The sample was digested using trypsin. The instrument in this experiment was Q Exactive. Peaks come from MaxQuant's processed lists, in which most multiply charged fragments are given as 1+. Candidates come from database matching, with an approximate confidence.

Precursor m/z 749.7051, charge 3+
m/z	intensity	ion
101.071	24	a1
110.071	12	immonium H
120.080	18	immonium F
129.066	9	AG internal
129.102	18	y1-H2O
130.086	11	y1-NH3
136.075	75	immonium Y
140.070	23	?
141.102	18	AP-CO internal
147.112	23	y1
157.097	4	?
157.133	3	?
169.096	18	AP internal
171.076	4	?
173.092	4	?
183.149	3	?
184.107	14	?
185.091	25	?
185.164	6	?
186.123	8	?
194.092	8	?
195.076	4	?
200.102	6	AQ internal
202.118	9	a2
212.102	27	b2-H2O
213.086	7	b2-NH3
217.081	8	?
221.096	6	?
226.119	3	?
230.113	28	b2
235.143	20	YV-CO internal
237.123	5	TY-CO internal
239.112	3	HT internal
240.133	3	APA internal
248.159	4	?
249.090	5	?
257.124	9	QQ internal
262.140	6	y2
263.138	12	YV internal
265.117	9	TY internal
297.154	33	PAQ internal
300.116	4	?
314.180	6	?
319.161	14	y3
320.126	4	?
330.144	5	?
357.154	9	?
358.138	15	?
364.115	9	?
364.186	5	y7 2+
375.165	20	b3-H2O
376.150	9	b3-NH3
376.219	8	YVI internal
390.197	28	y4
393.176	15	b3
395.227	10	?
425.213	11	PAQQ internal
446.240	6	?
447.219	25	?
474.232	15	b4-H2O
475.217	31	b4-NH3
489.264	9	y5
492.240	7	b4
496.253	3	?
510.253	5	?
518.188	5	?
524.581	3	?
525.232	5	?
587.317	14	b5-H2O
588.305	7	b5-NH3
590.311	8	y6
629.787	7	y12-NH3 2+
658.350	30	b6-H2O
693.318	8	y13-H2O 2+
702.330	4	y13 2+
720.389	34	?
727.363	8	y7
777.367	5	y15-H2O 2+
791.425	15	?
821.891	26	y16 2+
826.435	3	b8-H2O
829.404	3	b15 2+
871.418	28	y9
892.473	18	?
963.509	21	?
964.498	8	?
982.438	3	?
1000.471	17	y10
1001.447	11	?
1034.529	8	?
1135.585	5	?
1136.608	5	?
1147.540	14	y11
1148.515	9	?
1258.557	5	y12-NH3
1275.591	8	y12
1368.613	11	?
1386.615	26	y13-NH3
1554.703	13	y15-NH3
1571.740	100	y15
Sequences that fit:
1) QTYVIAPAQQFEGSHTVAGDK - 99%
Modified residues: none
Formula: C99H151N27O33
Theoretical neutral mass: 2246.0968 Da
Mass error: -1.5 ppm
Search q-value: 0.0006
Measured neutral mass: 2246.093 Da
Order not fixed by the main ion series: Q1-T2, P7-A8, G13-S14